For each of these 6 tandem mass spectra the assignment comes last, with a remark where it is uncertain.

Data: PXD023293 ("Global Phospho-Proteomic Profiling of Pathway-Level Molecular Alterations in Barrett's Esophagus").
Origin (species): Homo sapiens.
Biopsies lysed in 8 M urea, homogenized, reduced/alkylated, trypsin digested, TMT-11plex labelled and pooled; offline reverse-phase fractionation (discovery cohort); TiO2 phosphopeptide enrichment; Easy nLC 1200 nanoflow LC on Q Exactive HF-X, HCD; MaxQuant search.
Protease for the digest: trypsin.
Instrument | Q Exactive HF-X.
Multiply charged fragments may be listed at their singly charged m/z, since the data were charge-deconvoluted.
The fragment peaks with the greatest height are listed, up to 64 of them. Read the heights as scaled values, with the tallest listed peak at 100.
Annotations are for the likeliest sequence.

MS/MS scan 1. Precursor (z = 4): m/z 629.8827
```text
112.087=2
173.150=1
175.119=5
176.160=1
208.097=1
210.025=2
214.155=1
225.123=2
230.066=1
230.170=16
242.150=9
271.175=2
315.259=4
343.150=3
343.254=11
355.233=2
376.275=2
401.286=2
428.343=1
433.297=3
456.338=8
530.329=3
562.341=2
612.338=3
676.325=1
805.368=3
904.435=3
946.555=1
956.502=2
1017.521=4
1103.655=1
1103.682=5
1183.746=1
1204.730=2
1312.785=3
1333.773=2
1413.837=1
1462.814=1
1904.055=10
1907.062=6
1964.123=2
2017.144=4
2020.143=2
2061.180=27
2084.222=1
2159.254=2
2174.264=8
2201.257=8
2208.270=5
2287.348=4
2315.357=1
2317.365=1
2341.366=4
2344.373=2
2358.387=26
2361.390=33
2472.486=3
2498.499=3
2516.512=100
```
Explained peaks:
376.28 y1
433.30 y2
562.34 y3
1103.68 y6
1204.73 y7
1333.77 y8
1462.81 y9
1964.12 y12
2061.18 y13
2174.26 y14
343.25 b1
456.34 b2
1183.75 b7
1312.79 b8
1413.84 b9
2084.22 b13
315.26 a1
428.34 a2
2516.51 parent
230.17 cleaved tag
Best candidate: [TMT6plex]-IIPGSK[TMT6plex]EETPSK[TMT6plex]EGK[TMT6plex]
Match confidence: near certain, 99%
PTMs: a TMT 6/10/11-plex tag on the N-terminus, a TMT 6/10/11-plex tag on K6, a TMT 6/10/11-plex tag on K12 and a TMT 6/10/11-plex tag on K15
Precursor mass error: -0.6 ppm
Share of listed intensity explained: 54%

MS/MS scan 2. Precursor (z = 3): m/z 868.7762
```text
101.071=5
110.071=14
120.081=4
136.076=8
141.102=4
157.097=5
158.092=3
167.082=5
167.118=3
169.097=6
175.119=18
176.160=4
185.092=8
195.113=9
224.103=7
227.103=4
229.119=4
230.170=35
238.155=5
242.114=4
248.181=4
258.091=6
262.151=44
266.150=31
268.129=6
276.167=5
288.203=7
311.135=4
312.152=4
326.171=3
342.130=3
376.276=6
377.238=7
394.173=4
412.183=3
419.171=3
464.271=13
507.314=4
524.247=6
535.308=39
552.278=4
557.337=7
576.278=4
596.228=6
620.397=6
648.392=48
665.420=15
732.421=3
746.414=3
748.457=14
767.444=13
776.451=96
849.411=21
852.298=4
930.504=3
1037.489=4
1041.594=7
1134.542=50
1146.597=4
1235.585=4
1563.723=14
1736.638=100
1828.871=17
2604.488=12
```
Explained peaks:
175.12 y1
262.15 y2
524.25 y4
849.41 y7
1037.49 y9
1134.54 y10
1235.59 y11
1563.72 y15
1828.87 y18
377.24 b1
464.27 b2
535.31 b3
648.39 b4
776.45 b5
1041.59 b8
158.09 y1-NH3
507.31 a3
620.40 a4
748.46 a5
141.10 internal-PA-CO
157.10 internal-PS-CO
167.08 internal-PS-H2O
167.12 internal-PP-CO
169.10 internal-PA
185.09 internal-PS
195.11 internal-PP
224.10 internal-PSG-H2O
229.12 internal-VE
242.11 internal-PSG
266.15 internal-PPA
326.17 internal-PVE
101.07 immonium Q
120.08 immonium F
230.17 cleaved tag
Best candidate: [TMT6plex]-FSALQPPAPSGSTPSTPVEFDSR
Match confidence: near certain, 99%
PTMs: a TMT 6/10/11-plex tag on the N-terminus
Precursor mass error: -0.1 ppm
Share of listed intensity explained: 67%

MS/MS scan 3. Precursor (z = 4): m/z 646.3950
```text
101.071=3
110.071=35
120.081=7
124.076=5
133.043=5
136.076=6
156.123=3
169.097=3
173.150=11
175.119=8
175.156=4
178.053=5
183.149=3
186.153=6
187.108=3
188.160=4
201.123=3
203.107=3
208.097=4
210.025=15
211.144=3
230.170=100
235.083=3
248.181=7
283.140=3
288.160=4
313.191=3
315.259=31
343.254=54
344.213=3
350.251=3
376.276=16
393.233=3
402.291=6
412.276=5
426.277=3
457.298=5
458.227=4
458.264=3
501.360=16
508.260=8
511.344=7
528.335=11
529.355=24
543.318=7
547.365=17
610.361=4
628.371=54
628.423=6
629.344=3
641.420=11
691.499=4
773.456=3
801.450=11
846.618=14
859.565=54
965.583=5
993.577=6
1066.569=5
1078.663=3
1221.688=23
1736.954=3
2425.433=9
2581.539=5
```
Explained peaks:
376.28 y1
846.62 y3
393.23 b1
508.26 b2
993.58 b4
1221.69 b6
1736.95 b11
965.58 a4
101.07 immonium Q
136.08 immonium Y
230.17 cleaved tag
Best candidate: [TMT6plex]-YDK[TMT6plex]QIDLSTVDLK[TMT6plex]K[TMT6plex]
Match confidence: very likely, 90%
PTMs: a TMT 6/10/11-plex tag on the N-terminus, a TMT 6/10/11-plex tag on K3, a TMT 6/10/11-plex tag on K13 and a TMT 6/10/11-plex tag on K14
Precursor mass error: +0.3 ppm
Share of listed intensity explained: 26%

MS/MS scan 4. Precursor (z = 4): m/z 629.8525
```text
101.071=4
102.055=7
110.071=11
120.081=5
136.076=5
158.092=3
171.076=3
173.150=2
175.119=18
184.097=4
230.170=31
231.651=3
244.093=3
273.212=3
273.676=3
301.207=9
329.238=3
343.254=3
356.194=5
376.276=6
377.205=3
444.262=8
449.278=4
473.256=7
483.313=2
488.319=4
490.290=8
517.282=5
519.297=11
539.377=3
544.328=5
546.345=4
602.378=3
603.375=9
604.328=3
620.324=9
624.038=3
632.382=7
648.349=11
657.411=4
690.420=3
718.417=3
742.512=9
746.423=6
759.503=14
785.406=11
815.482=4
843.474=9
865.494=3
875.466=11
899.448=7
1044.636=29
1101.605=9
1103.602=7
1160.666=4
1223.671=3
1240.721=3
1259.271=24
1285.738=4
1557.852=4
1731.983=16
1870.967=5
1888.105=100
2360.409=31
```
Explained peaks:
175.12 y1
742.51 y4
1285.74 y9
1557.85 y12
377.21 b1
490.29 b2
603.38 b3
1103.60 b8
158.09 y1-NH3
539.38 b3-CH4SO
101.07 immonium Q
230.17 cleaved tag
Best candidate: [TMT6plex]-M[Oxidation]ILIQDGSQNTNVDK[TMT6plex]PLR
Match confidence: very likely, 90%
PTMs: a TMT 6/10/11-plex tag on the N-terminus, oxidation on M1 and a TMT 6/10/11-plex tag on K15
Precursor mass error: -1.0 ppm
Share of listed intensity explained: 18%

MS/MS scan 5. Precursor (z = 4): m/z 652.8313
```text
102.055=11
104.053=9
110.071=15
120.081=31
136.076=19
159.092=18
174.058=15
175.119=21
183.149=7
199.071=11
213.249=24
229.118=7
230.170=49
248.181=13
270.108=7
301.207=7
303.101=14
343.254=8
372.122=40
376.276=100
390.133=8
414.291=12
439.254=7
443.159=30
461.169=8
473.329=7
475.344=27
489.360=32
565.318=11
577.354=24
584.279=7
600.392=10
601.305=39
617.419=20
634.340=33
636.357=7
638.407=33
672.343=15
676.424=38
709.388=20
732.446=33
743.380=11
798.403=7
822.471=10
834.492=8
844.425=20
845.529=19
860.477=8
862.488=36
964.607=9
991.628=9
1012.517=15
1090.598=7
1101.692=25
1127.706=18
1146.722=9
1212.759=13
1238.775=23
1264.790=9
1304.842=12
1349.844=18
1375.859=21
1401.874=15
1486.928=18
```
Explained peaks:
175.12 y1
601.31 y5
672.34 y6
743.38 y7
844.43 y8
1012.52 y10
301.21 b1
565.32 b3
862.49 b6
1090.60 b8
584.28 y5-NH3
634.34 b4-H2O
834.49 a6
439.25 internal-PLID
104.05 immonium M
120.08 immonium F
136.08 immonium Y
230.17 cleaved tag
Best candidate: [TMT6plex]-AYTSPLIDMFNNPATAAPNSQR
Match confidence: very likely, 90%
PTMs: a TMT 6/10/11-plex tag on the N-terminus
Precursor mass error: +0.3 ppm
Share of listed intensity explained: 29%

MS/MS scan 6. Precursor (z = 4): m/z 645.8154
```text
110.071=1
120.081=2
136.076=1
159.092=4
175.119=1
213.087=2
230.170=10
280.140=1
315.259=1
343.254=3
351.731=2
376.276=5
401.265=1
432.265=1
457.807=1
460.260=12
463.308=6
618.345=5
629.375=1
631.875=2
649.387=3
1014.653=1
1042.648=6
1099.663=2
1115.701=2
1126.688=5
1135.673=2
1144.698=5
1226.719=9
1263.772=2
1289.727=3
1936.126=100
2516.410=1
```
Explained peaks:
376.28 y1
463.31 y2
649.39 y3
136.08 immonium Y
159.09 immonium W
230.17 cleaved tag
Best candidate: [Acetyl]-ASPDWGYDDK[TMT6plex]NGPEQWSK[TMT6plex]
Match confidence: toss-up, 60%